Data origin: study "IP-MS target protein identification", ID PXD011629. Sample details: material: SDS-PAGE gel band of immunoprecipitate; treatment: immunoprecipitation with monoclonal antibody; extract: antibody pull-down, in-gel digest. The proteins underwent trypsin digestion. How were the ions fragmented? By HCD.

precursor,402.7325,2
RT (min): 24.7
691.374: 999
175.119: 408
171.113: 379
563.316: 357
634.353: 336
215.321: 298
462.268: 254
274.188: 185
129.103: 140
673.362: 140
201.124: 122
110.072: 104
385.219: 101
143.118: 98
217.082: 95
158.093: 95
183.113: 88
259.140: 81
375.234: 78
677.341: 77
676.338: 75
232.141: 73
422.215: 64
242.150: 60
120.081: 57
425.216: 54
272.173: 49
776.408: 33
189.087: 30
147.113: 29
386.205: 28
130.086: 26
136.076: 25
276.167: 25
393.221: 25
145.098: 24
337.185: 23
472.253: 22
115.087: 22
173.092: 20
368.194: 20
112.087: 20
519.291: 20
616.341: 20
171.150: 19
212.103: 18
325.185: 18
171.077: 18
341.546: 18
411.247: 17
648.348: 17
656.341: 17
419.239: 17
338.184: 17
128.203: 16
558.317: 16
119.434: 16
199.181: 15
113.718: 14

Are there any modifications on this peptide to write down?
Negative.

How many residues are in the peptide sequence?
8 residues long.

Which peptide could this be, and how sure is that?
LGATSVTR
Certainty: 99%

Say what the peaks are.
175.119 -> y(1)+; 276.167 -> y(2)+; 375.234 -> y(3)+; 462.268 -> y(4)+; 563.316 -> y(5)+; 634.353 -> y(6)+; 691.374 -> y(7)+; 171.113 -> b(2)+; 242.150 -> b(3)+; 158.093 -> y(1)-NH3+; 259.140 -> y(2)-NH3+; 616.341 -> y(6)-H2O+; 673.362 -> y(7)-H2O+; 337.185 -> y(7)-H2O++; 325.185 -> b(4)-H2O+; 143.118 -> a(2)+; 145.098 -> AT-CO internal; 171.077 -> TS-H2O internal; 173.092 -> AT internal; 183.113 -> VT-H2O internal; 189.087 -> TS internal; 201.124 -> VT internal; 112.087 -> R-NH3 immonium